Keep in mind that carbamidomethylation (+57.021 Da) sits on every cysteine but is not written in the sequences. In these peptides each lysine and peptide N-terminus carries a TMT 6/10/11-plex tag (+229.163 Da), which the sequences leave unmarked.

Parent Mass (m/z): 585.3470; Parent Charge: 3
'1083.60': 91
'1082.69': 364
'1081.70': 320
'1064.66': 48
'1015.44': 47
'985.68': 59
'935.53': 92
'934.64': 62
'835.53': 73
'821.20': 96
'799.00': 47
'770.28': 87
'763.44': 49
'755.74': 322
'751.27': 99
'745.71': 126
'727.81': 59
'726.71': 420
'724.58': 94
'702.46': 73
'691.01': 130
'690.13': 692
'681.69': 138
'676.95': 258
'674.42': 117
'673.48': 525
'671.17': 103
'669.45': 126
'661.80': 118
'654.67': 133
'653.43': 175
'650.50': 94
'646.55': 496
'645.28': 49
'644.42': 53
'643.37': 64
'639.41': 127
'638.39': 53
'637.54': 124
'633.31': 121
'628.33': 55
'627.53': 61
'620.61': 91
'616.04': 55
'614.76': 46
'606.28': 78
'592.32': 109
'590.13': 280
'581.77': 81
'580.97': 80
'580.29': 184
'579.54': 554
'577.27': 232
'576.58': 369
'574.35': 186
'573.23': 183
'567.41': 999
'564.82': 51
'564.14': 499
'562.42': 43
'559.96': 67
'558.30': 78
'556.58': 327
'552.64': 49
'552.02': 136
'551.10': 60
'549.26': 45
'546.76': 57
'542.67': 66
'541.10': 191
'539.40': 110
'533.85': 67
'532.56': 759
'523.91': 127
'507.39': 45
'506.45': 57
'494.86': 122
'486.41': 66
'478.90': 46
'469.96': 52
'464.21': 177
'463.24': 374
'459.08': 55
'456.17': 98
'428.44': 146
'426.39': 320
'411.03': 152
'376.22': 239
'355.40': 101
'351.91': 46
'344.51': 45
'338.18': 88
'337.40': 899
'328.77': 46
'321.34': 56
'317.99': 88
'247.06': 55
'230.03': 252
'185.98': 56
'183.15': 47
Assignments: 337.40 = y4^2; 376.22 = y1; 411.03 = y5^2; 463.24 = y2; 532.56 = b7-18^2; 576.58 = y3; 579.54 = prec-18^3; 580.97 = b8-18^2; 590.13 = b8^2; 637.54 = b9-18^2; 646.55 = b9^2; 653.43 = b3; 673.48 = y4; 674.42 = y4+i; 681.69 = y10^2; 690.13 = b10^2; 934.64 = b6; 1081.70 = b7
ID: YFLPPSFPISK
Reliability: 99%
Mods: only the fixed ones
Mass error: -1.6 ppm
Cleavages seen: 7 of 10
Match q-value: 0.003
Protein match: ATPase MORC2 (MORC2, Q9Y6X9)
Species: Homo sapiens
Order not shown by the fragments: F2-L3, P4-S6

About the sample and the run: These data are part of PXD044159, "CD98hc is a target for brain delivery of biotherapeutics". Organism(s): Homo sapiens. Digestion protease: trypsin. Instrument: Orbitrap Fusion, CID. Fragment m/z values are accurate only to about 0.5.